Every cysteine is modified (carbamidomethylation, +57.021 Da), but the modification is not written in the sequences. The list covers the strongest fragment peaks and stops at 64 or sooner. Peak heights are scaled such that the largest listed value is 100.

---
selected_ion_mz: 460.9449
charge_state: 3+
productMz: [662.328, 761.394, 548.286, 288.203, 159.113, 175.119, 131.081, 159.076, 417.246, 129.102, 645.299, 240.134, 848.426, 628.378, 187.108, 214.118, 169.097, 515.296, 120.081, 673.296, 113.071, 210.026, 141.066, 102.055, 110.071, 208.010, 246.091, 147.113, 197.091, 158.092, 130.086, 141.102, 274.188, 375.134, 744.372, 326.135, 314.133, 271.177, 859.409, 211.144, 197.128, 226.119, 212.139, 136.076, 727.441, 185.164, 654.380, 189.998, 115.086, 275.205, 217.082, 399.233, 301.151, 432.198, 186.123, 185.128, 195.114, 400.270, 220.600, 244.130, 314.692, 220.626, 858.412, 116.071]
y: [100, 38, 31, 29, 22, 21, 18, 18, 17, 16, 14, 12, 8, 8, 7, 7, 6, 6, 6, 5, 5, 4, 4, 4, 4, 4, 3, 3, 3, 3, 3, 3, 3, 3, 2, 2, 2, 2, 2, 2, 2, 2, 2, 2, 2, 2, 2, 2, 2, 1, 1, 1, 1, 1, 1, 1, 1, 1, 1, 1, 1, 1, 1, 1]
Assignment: KVIPSEVIDRPK
Chance of being right: 0.90
Alternatives: none
Modified residues: none | Formula: C62H109N17O18 | Calculated monoisotopic mass: 1379.8136 Da | Precursor error: -0.6 ppm | Order taken from the database: K1-E6, R10-P11
Interpreted peaks:
102.055	Imm-E
129.102	y1-H2O
130.086	y1-NH3
147.113	y1
211.144	b2-NH3
314.692	y5++
400.270	y3
515.296	y4
628.378	y5
654.380	b6
727.441	y6

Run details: Peptides were generated by digestion with trypsin. The mass spectrometer used for acquisition was Orbitrap Fusion. The software merged each recognised isotope cluster into one peak at charge 1.